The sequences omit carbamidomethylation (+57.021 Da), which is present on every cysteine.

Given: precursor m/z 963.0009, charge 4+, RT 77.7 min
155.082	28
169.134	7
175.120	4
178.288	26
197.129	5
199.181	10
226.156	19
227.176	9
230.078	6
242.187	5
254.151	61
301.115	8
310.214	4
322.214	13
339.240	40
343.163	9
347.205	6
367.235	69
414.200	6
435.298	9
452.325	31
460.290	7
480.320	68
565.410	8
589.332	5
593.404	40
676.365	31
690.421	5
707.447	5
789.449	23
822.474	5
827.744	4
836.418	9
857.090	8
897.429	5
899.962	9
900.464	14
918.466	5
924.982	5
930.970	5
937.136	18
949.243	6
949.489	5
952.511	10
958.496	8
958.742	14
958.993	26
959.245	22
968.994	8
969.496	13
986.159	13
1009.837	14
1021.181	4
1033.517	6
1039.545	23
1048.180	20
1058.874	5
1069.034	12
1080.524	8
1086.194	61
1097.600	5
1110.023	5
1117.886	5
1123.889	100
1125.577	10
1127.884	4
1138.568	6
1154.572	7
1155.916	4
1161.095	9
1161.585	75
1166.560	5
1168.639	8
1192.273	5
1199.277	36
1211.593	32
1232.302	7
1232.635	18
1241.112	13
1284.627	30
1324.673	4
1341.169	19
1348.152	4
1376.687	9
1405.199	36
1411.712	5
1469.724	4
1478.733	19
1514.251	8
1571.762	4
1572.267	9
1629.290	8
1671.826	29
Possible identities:
#1 GPVLILNDAFGALSCALAEHKPYSIGDSYISELATR	0.98
Modified residues: only the fixed ones
Mass error: +7.5 ppm
Bond coverage: 32 of 35
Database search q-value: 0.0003
From protein: Ribosomal RNA large subunit methyltransferase G (rlmG, Q8XAK8)
Precursor neutral mass: 3847.974 Da
Fragment annotation:
mz,ion
175.120,y(1)
347.205,y(3)
460.290,y(4)
589.332,y(5)
676.365,y(6)
789.449,y(7)
952.511,y(8)
1039.545,y(9)
1154.572,y(10)
1211.593,y(11)
1324.673,y(12)
1411.712,y(13)
1671.826,y(15)
836.418,y(15)^2
900.464,y(16)^2
968.994,y(17)^2
1033.517,y(18)^2
1069.034,y(19)^2
1125.577,y(20)^2
1161.095,y(21)^2
1241.112,y(22)^2
827.744,y(22)^3
1284.627,y(23)^2
1341.169,y(24)^2
1376.687,y(25)^2
1405.199,y(26)^2
937.136,y(26)^3
1478.733,y(27)^2
986.159,y(27)^3
1514.251,y(28)^2
1009.837,y(28)^3
1571.762,y(29)^2
1048.180,y(29)^3
1086.194,y(30)^3
1123.889,y(31)^3
1161.585,y(32)^3
1199.277,y(33)^3
1232.302,y(34)^3
155.082,b(2)
254.151,b(3)
367.235,b(4)
480.320,b(5)
593.404,b(6)
707.447,b(7)
822.474,b(8)
1097.600,b(11)
1168.639,b(12)
1469.724,y(27)-H2O^2
690.421,b(7)-NH3
226.156,a(3)
339.240,a(4)
452.325,a(5)
565.410,a(6)
958.496,prec-H2O^4
958.742,prec-NH3^4
169.134,int(PV-CO)
197.129,int(PV)
199.181,int(LI-CO)
227.176,int(LI)
230.078,int(ND)
301.115,int(NDA)
310.214,int(PVL)
343.163,int(LND)
414.200,int(LNDA)
958.993,prec-NH3^4 13C
959.245,prec-NH3^4 13C2
969.496,y(17)^2 13C
1232.635,y(34)^3 13C
1572.267,y(29)^2 13C

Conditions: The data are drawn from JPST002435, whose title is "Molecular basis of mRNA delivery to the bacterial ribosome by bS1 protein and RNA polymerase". Species: Escherichia coli. Conditions of this sample: fraction: peptide SEC fraction 5. Digestion protease: trypsin. The instrument in this experiment was Orbitrap Fusion Lumos; ions were fragmented by HCD.